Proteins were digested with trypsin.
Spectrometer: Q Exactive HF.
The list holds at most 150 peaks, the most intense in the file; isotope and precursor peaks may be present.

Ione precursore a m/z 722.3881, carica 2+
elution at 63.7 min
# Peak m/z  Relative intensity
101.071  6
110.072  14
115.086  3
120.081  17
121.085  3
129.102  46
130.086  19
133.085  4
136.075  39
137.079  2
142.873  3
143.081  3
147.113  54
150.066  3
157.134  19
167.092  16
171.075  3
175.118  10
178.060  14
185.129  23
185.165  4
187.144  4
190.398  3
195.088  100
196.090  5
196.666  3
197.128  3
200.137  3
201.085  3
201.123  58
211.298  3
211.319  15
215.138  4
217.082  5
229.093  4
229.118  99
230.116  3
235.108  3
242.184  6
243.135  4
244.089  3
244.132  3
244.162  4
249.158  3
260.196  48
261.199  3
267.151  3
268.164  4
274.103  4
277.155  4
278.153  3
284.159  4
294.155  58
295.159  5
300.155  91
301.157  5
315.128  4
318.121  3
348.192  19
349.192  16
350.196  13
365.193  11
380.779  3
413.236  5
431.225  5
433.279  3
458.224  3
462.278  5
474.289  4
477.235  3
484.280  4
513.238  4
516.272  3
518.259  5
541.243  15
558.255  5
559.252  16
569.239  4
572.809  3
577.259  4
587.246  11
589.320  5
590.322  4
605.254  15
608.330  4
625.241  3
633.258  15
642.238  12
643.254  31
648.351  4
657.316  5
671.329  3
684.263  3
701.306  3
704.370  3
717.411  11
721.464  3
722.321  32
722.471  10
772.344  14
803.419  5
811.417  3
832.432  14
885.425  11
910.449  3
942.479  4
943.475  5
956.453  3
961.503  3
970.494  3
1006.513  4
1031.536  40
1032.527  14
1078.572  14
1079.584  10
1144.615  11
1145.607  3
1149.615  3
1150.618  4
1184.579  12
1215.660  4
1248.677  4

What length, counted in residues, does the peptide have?
13 residues.

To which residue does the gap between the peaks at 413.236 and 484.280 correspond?
The gap comes to 71.044. The residue that fits is alanine (A), residue mass 71.037.

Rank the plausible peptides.
DLAIAQDKDVDLK
Probability: 0.99
Lower-ranked matches: none found

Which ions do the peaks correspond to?
  147.113 y1
  260.196 y2
  474.289 y4
  589.320 y5
  717.411 y6
  832.432 y7
  1031.536 y9
  516.272 y9^2
  1144.615 y10
  572.809 y10^2
  1215.660 y11
  608.330 y11^2
  229.118 b2
  300.155 b3
  413.236 b4
  484.280 b5
  970.494 b9
  1184.579 b11
  129.102 y1-H2O
  130.086 y1-NH3
  242.184 y2-H2O
  942.479 y8-H2O
  943.475 y8-NH3
  477.235 b9-NH3^2
  201.123 a2
  157.134 internal LA-CO
  185.129 internal LA
  244.089 internal QD
  244.132 internal DK
  315.128 internal AQD
  458.224 internal DKDV
  101.071 immonium Q
  261.199 y2 M+1
  301.157 b3 M+1
  1032.527 y9 M+1
  1145.607 y10 M+1

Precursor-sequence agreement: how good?
0.0 ppm, based on a calculated m/z of 722.3881.

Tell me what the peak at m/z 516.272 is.
The ion y9^2 accounts for m/z 516.272: the last 9 residues (AQDKDVDLK), charge 2+.

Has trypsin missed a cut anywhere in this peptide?
The count is 1, after K8.

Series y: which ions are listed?
y1, y2, y4, y5, y6, y7, y9, y10 and y11.